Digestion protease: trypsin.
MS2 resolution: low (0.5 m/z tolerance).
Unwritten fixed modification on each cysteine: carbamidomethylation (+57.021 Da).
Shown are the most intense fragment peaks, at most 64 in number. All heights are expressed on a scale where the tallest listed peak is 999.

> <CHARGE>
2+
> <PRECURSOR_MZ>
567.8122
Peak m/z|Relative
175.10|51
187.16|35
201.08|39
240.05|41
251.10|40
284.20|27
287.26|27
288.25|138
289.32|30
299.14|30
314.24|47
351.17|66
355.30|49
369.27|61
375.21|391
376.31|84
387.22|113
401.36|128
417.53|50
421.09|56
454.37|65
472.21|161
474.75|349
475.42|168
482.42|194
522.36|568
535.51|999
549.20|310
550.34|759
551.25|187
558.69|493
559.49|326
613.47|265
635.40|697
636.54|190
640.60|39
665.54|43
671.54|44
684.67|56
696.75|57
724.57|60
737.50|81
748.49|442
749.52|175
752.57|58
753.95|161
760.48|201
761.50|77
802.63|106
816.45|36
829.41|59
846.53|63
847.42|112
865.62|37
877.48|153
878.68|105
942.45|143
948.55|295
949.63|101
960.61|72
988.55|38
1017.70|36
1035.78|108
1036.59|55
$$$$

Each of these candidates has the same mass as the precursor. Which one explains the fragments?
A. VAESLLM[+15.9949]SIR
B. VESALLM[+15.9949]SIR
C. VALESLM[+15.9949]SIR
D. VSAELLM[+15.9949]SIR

D
Counting the matched b and y ions gives 13 for A, 12 for B, 12 for C and 16 for D.

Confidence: very high
Assignments: 175.10: y1, 288.25: y2, 375.21: y3, 522.36: y4, 635.40: y5, 748.49: y6, 877.48: y7, 948.55: y8, 474.75: y8^2, 1035.78: y9, 187.16: b2, 387.22: b4, 613.47: b6, 760.48: b7, 847.42: b8, 960.61: b9, 1017.70: y9-H2O, 369.27: b4-H2O, 829.41: b8-H2O, 942.45: b9-H2O, 558.69: precursor-H2O^2, 376.31: y3+i, 636.54: y5+i, 749.52: y6+i, 761.50: b7+i, 878.68: y7+i, 949.63: y8+i, 1036.59: y9+i